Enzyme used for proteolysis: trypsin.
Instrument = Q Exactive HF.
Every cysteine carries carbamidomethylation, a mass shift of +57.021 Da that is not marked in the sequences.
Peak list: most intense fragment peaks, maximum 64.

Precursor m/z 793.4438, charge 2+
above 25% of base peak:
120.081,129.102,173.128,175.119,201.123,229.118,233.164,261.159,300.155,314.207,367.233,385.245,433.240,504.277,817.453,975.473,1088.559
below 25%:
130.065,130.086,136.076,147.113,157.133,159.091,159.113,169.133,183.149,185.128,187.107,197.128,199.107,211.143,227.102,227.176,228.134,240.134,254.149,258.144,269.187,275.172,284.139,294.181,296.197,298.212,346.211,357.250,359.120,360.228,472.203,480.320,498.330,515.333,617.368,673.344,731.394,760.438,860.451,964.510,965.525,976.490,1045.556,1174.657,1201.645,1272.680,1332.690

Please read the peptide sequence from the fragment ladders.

The 2+ precursor ion, m/z 793.4438, has neutral mass 1584.873 Da.

Starting from water plus a proton (19.018), the y series reads from the C-terminus:
y1 147.113: +128.095 = K
y2 275.172: +128.059 = Q
y3 346.211: +71.039 = A
y4 433.240: +87.029 = S
y5 504.277: +71.037 = A
y? 860.451: +356.174 = a stretch that the mass alone does not identify
y? 975.473: +115.022 = D
y? 1088.559: +113.086 = L/I
y? 1201.645: +113.086 = L/I
y? 1272.680: +71.035 = A
Difference between MH+ and the last y ion: 313.20 = a stretch that the mass alone does not identify

b series from the N-terminal end, starting value H+ (1.007):
b2 201.123: +200.116 = a gap (could be L/I + S, or T + V, in either order)
b3 314.207: +113.084 = L/I
b4 385.245: +71.038 = A
b5 498.330: +113.085 = L/I

Reading, N- to C-terminus: [200.116]LALLD[356.174]ASAQK (unresolved stretches are given as masses). L = Leu or Ile.

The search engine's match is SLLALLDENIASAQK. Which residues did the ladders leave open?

Gap 200.116 -> SL (200.116)
Gap 356.174 -> ENI (356.170)
Its calculated mass is 1584.872 Da, and the precursor gives 1584.873.

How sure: 0.99
Interpreted peaks:
b2 201.12
b3 314.21
a2 173.13
y9 975.47
y10 1088.56
b4 385.25
y4 433.24
internal-LD 229.12
y5 504.28
b4-H2O 367.23
y1-H2O 129.10
y11 1201.65
internal-LA 185.13
y12 1272.68
y8 860.45
y1 147.11
b3-H2O 296.20
y2-NH3 258.14
y3 346.21
internal-LLA 298.21
internal-LA-CO 157.13
b5 498.33
internal-DEN 359.12
a4 357.25
internal-LDEN 472.20
y2 275.17
internal-LL 227.18
y1-NH3 130.09
b5-H2O 480.32
internal-NI 228.13